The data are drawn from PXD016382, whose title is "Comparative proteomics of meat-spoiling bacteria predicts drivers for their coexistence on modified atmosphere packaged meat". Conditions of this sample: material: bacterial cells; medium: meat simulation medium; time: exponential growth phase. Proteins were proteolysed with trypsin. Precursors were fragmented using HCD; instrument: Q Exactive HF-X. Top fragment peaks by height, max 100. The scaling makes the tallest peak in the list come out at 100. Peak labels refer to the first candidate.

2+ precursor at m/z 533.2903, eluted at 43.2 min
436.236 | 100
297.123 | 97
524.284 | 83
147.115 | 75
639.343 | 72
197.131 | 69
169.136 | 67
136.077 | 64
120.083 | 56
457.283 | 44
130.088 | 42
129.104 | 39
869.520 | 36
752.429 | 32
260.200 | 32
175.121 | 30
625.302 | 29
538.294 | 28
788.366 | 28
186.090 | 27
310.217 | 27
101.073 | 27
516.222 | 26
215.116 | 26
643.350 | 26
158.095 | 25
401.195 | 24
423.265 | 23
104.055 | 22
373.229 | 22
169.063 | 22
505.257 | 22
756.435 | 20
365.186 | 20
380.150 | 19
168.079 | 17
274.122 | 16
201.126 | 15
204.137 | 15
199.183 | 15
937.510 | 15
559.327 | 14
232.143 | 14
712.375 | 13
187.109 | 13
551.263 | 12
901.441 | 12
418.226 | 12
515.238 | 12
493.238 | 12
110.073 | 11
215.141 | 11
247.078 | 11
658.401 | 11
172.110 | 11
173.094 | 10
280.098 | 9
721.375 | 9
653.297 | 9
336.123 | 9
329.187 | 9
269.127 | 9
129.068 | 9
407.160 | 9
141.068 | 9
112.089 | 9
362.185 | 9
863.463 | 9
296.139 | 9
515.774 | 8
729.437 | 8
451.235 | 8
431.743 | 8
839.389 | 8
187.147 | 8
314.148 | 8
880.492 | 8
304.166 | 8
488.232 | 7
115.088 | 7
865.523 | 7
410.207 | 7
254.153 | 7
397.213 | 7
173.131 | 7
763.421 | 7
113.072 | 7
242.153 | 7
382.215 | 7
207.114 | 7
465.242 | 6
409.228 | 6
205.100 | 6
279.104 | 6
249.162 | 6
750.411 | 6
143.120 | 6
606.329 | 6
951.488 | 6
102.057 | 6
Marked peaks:
  101.073 a1
  129.104 y1-H2O
  130.088 y1-NH3
  136.077 imm Y
  147.115 y1
  158.095 a2
  168.079 b2-H2O
  169.063 b2-NH3
  186.090 b2
  260.200 y2
  296.139 b3-H2O
  297.123 b3-NH3
  314.148 b3
  380.150 internal TDY
  409.228 b4-H2O
  410.207 b4-NH3
  423.265 y3
  431.743 y7-H2O++
  493.238 internal LTDY
  524.284 parent-H2O++
  538.294 y4
  625.302 b6-H2O
  639.343 y5
  752.429 y6
  788.366 b7-H2O
  863.463 y7-NH3
  880.492 y7
  937.510 y8
Hits:
1. QGQLTDYIK 0.99
Modifications: none | Intensity explained: 43% | Bond coverage: 8 of 8 | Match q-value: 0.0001 | Precursor neutral mass: 1064.566 Da